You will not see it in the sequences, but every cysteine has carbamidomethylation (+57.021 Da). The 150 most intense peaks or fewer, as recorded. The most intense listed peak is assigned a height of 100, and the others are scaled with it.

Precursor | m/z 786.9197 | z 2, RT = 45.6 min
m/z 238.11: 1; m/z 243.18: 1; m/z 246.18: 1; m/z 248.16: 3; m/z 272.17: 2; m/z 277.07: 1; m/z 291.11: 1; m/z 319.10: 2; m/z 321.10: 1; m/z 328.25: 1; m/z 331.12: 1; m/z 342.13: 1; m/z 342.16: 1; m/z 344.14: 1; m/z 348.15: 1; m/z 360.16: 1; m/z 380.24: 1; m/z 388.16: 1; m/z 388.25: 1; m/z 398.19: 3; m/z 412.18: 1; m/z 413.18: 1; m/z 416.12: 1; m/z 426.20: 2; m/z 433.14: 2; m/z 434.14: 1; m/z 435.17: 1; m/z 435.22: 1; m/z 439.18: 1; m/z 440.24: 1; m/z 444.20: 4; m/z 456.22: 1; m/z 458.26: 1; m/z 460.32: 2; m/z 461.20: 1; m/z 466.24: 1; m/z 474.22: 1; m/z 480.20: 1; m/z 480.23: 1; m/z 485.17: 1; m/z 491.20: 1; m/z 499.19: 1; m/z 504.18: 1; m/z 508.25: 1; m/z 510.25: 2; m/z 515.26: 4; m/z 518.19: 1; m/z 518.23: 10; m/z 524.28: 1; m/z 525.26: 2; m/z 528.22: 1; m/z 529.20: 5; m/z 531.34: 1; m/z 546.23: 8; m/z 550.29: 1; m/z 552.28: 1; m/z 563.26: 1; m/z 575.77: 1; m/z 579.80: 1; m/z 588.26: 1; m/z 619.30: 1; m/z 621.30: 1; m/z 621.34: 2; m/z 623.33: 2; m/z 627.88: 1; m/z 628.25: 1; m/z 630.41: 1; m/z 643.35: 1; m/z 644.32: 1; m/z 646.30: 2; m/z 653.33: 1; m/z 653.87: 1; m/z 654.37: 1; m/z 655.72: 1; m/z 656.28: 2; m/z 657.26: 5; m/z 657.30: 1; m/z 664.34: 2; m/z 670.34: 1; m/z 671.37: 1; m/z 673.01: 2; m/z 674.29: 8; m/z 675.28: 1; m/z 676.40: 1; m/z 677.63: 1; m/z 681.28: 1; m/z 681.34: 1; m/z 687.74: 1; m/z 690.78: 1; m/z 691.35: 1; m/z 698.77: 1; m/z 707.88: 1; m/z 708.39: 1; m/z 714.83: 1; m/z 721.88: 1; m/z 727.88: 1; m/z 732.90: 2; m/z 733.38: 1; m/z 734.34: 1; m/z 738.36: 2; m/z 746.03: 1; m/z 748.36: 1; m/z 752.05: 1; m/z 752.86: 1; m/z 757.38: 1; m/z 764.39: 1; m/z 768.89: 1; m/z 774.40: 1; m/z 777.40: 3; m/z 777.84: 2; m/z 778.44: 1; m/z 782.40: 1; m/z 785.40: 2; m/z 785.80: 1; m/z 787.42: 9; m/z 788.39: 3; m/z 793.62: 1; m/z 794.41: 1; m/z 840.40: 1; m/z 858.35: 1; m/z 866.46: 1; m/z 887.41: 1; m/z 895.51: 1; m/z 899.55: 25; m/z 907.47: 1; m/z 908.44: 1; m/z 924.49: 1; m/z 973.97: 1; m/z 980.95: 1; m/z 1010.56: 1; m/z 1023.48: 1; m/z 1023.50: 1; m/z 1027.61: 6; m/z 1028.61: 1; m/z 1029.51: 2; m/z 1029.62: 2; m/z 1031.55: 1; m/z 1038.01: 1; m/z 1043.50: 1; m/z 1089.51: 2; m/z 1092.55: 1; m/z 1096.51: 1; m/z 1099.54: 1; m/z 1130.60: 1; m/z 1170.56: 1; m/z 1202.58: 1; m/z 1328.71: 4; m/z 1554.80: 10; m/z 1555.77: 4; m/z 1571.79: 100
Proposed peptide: TGCNIQPATVATLVK
Conf.: 99%
Explained intensity: 24%; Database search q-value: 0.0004; Neutral mass: 1571.825 Da
Explained peaks:
* 246.18 = y2
* 291.11 = a3
* 319.10 = b3
* 416.12 = b4-17
* 433.14 = b4
* 440.24 = int. PATVA
* 460.32 = y4
* 518.23 = a5
* 528.22 = b5-18
* 529.20 = b5-17
* 531.34 = y5
* 546.23 = b5
* 627.88 = y12^2+
* 630.41 = y6
* 646.30 = a6
* 656.28 = b6-18
* 657.26 = b6-17
* 674.29 = b6
* 707.88 = y13^2+
* 708.39 = y13^2+ isotope
* 727.88 = y14-17^2+
* 899.55 = y9
* 1027.61 = y10
* 1028.61 = y10 isotope
* 1096.51 = b11-17

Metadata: Digestion protease: trypsin.